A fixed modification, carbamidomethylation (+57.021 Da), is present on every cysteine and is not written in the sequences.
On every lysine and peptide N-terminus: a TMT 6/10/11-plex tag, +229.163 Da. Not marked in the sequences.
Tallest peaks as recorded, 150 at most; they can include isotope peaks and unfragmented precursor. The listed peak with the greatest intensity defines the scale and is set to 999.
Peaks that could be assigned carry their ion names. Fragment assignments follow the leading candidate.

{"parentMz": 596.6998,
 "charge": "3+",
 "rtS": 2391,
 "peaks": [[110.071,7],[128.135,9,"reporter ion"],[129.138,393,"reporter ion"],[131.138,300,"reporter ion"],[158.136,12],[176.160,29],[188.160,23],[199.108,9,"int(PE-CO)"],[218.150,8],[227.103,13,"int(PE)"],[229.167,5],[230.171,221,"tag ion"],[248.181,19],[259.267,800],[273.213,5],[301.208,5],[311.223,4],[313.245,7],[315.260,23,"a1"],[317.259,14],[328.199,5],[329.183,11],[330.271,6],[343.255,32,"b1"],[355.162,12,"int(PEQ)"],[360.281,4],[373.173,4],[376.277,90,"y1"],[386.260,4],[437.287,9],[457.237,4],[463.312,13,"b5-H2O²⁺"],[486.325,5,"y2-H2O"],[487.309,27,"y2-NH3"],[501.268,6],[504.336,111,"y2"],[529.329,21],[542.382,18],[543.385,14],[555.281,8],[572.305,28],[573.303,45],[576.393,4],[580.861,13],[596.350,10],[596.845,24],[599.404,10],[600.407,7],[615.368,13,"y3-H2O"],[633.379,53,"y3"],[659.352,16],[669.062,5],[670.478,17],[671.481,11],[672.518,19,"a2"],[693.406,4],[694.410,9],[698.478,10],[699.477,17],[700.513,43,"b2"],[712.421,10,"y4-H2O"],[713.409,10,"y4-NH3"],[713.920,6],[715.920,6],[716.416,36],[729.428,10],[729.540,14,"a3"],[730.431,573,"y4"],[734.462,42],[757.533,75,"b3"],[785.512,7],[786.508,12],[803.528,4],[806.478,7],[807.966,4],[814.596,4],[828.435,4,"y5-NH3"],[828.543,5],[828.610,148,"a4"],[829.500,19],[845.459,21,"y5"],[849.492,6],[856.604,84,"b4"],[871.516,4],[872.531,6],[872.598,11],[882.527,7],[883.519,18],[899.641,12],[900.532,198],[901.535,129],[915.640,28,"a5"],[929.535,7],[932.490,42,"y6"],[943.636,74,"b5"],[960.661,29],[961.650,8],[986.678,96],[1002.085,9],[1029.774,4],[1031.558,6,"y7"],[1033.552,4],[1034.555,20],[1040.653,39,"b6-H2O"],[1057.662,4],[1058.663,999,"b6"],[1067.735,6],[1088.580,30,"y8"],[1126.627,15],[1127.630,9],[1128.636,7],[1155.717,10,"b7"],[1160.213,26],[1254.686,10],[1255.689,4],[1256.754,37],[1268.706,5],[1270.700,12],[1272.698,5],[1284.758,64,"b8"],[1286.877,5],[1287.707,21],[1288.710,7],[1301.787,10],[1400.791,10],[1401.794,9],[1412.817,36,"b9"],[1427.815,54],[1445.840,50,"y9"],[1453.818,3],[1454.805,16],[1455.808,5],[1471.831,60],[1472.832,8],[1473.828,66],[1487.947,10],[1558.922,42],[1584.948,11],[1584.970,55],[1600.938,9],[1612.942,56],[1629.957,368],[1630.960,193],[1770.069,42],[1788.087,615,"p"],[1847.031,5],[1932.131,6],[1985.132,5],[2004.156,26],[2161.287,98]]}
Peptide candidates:
#1 LKGVSDPEQK: confident
Chemical formula: C71[13C]12H141N16[15N]3O23 | Bonds covered: 9 of 9 | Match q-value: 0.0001 | From protein: GMP synthase [glutamine-hydrolyzing] (guaA, P29727) | Position in protein: 289-298 | Species: Bacillus subtilis | Precursor neutral mass: 1787.078 Da

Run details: Sample source (organism): Bacillus subtilis PY79. Protein digestion was performed with trypsin. Spectrometer: Orbitrap Fusion.